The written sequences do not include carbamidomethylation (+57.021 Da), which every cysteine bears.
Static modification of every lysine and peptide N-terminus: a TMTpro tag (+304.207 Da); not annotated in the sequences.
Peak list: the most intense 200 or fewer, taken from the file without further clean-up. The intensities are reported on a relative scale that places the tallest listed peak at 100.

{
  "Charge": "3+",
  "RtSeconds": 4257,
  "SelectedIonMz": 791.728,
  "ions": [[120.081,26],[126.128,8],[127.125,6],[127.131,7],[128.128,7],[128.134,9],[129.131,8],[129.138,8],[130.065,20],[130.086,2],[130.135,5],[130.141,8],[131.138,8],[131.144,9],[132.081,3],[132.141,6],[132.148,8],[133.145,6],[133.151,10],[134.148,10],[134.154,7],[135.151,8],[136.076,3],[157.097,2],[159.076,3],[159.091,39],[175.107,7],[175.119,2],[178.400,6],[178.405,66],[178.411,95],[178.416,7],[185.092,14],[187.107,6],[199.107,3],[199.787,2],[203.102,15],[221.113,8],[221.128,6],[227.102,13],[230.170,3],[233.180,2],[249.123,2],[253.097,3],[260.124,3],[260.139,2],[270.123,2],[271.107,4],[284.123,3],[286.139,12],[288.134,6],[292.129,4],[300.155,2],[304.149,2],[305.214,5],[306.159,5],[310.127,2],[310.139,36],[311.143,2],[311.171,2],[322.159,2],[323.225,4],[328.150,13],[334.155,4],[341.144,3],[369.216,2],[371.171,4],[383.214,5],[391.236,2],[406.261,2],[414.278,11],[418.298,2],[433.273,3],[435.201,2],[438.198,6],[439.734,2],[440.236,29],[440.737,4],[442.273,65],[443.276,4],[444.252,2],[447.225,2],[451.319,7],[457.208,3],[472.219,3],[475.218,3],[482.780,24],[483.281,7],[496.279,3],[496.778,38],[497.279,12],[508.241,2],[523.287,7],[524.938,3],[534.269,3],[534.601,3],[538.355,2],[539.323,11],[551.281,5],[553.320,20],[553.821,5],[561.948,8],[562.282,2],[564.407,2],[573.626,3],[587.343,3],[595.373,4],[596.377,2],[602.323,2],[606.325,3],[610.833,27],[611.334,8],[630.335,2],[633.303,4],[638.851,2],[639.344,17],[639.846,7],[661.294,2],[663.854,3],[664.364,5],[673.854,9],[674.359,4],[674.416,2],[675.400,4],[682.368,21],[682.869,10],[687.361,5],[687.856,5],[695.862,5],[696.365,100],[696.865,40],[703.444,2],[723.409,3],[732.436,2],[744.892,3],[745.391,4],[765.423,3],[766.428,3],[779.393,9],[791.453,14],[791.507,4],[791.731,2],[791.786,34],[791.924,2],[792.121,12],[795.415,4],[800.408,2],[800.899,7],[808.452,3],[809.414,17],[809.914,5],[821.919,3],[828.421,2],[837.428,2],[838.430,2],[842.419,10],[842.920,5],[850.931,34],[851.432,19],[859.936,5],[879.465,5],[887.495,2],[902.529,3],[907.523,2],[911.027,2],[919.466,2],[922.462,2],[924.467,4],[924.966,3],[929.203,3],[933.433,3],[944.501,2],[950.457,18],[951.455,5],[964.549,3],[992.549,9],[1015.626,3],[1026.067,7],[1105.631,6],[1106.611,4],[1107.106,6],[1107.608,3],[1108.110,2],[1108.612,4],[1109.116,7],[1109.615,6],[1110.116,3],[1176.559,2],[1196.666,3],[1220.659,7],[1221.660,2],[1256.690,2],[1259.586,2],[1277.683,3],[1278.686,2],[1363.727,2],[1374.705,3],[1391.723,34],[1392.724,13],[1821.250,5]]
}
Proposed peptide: HPPENIIDGNPETFWTTT (99%)
Modified residues: only the fixed ones; Calculated mass: 2372.1609 Da; Share of listed intensity explained: 60%; Bonds covered: 15 of 17; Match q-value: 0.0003; Source protein: Intraflagellar transport protein 25 homolog (IFT25, Q9Y547); Protein's organism: Homo sapiens; Neutral mass: 2372.162 Da; Peptide ends: one end was not made by the enzyme
Peak identities:
- imm. F, 120.081
- reporter, 126.128
- reporter, 127.125
- reporter, 127.131
- reporter, 128.128
- reporter, 128.134
- reporter, 129.131
- reporter, 129.138
- reporter, 130.135
- reporter, 130.141
- reporter, 131.138
- reporter, 131.144
- reporter, 132.141
- reporter, 132.148
- reporter, 133.145
- reporter, 133.151
- reporter, 134.148
- reporter, 134.154
- reporter, 135.151
- imm. W, 159.091
- internal PE-CO, 199.107
- y2-H2O+, 203.102
- y2+, 221.113
- internal TF-CO, 221.128
- internal PE, 227.102
- internal TF, 249.123
- internal WT-CO, 260.139
- internal WT-H2O, 270.123
- internal IDG, 286.139
- internal WT, 288.134
- y3-H2O+, 304.149
- cleaved tag, 305.214
- internal FW-CO, 306.159
- internal PET-H2O, 310.139
- internal PET-H2O isotope, 311.143
- y3+, 322.159
- internal PET, 328.150
- internal FW, 334.155
- internal PEN, 341.144
- b4++, 383.214
- a1+, 414.278
- internal TFW, 435.201
- internal PPEN, 438.198
- b5++, 440.236
- b5++ isotope, 440.737
- b1+, 442.273
- b1+ isotope, 443.276
- internal PETF, 475.218
- b6++, 496.778
- b6++ isotope, 497.279
- y4+, 508.241
- b2+, 539.323
- internal PPENI, 551.281
- b7++, 553.320
- b7++ isotope, 553.821
- b8-NH3++, 602.323
- b8++, 610.833
- b8++ isotope, 611.334
- b9-H2O++, 630.335
- b9++, 639.344
- b9++ isotope, 639.846
- internal PETFW, 661.294
- internal PPENII, 664.364
- b10-H2O++, 687.361
- b10-NH3++, 687.856
- b10++, 696.365
- b10++ isotope, 696.865
- b11++, 744.892
- b11++ isotope, 745.391
- b4+, 765.423
- b4+ isotope, 766.428
- precursor+++, 791.731
- b12-H2O++, 800.408
- b12-NH3++, 800.899
- b12++, 809.414
- b12++ isotope, 809.914
- b13-H2O++, 850.931
- b13-H2O++ isotope, 851.432
- b13++, 859.936
- b5+, 879.465
- b14-H2O++, 924.467
- b14-H2O++ isotope, 924.966
- a6+, 964.549
- b6+, 992.549
- b7+, 1105.631
- b8+, 1220.659
- b8+ isotope, 1221.660
- b9+, 1277.683
- b9+ isotope, 1278.686
- a10+, 1363.727
- b10-NH3+, 1374.705
- b10+, 1391.723
- b10+ isotope, 1392.724

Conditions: Organism of origin: Homo sapiens. Sample details: strain: HCT116; material: cell lysate; extract: soluble fraction after 48-58 °C heat gradient; multiplexed treatments: water control, O-acetyl-ADP-ribose, ADP-ribose, nicotinamide, NAD, AMP (1 mM each). Enzyme: trypsin. Instrument: Orbitrap Fusion Lumos; fragmentation: HCD.